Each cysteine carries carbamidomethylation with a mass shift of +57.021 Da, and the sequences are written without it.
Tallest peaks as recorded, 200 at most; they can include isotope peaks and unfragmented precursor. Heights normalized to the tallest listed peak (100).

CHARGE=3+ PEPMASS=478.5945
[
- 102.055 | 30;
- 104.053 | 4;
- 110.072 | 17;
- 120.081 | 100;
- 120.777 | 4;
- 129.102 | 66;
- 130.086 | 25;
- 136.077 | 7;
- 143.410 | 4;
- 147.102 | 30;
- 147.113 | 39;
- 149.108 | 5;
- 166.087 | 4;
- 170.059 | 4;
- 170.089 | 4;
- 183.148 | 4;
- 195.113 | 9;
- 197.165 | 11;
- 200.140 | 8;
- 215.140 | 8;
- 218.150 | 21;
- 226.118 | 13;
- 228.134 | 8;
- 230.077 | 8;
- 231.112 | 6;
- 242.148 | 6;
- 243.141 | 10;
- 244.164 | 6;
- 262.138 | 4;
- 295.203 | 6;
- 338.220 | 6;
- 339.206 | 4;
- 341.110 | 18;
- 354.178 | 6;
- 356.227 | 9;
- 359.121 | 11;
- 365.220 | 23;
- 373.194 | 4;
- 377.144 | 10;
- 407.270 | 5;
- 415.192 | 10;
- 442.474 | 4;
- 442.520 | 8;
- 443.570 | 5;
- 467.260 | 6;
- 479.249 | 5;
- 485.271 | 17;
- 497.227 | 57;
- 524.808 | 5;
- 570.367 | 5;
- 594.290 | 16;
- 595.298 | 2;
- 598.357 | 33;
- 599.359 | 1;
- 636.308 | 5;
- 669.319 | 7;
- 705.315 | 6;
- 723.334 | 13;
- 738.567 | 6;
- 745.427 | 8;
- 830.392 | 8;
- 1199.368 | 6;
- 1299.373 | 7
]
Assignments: y1 = 147.113, y2 = 218.150, y3 = 365.220, y5 = 594.290, y6 = 723.334, b2 = 243.141, b3 = 356.227, b4 = 485.271, b5 = 598.357, y1-H2O = 129.102, y1-NH3 = 130.086, y2-H2O = 200.140, y6-H2O = 705.315, b2-NH3 = 226.118, b3-H2O = 338.220, b3-NH3 = 339.206, b4-H2O = 467.260, NI internal = 228.134, ND internal = 230.077, END-H2O internal = 341.110, END internal = 359.121, NDF internal = 377.144, immonium E = 102.055, immonium F = 120.081, y5 M+1 = 595.298, b5 M+1 = 599.359
Proposed peptide: KNIEILENDFAK - 0.99
Calculated monoisotopic mass: 1432.7562 Da | Intensity explained: 62% | Bonds covered: 9 of 11 | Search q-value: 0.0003 | Protein: Uncharacterized protein (HMPREF9195_00429, A0AA87NTM1) | Observed mass: 1432.762 Da | Order not fixed by the main ion series: K1-N2, N8-D9

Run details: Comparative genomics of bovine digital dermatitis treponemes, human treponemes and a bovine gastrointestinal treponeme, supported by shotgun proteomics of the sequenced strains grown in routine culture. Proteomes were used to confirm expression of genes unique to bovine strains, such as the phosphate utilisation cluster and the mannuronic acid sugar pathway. Conditions of this sample: material: cell pellet. Proteolysis was carried out with trypsin. The instrument in this experiment was Q Exactive.